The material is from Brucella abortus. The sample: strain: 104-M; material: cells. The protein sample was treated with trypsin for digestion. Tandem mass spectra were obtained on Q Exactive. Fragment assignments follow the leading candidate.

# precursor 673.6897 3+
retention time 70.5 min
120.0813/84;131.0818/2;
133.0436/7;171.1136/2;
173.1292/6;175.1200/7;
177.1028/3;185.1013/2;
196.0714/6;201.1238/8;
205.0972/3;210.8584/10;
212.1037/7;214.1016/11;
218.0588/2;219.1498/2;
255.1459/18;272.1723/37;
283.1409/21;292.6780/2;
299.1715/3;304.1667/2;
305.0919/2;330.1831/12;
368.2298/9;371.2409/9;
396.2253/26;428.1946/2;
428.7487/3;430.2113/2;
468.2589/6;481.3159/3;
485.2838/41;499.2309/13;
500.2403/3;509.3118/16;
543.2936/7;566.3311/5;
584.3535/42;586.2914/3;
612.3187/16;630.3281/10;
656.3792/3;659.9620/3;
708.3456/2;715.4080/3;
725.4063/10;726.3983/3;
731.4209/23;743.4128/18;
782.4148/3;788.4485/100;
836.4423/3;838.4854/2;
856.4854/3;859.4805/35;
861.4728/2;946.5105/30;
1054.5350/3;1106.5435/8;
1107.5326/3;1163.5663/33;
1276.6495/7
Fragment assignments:
y1 +R	175.1200
y2 +P	272.1723
y3 +V	371.2409
y4 +N	485.2838
y5 +V	584.3535
y5^2+	292.6780
y6 +F	731.4209
y7 +G	788.4485
y8 +A	859.4805
y9 +S	946.5105
y10 +C(cam)	1106.5435
y11 +G	1163.5663
y12 +I	1276.6495
y17^2+	836.4423
b2 +LS	201.1238
b7	630.3281
b8 +L	743.4128
y2-NH3	255.1459
y4-NH3	468.2589
b3-H2O	330.1831
b7-H2O	612.3187
b8-H2O	725.4063
b9-H2O	838.4854
a2	173.1292
int IG	171.1136
int GF-CO	177.1028
int GF	205.0972
int PGG	212.1037
int GC(cam)	218.0588
int PGGA	283.1409
int GGAL	299.1715
int GFV	304.1667
int GC(cam)S	305.0919
int PGGAL	396.2253
int PGGALI	509.3118
immonium F	120.0813
immonium C(cam)	133.0436
Candidate sequences:
1) LSFPGGALIGC(cam)SAGFVNVPR | 99%
PTMs: carbamidomethylation on C11 | Precursor error: +3.2 ppm | From protein: Electron transfer flavoprotein-ubiquinone oxidoreductase (BruAb1_0640, Q57EB9) | Residues whose order the peaks leave open: L1-S2, P4-A7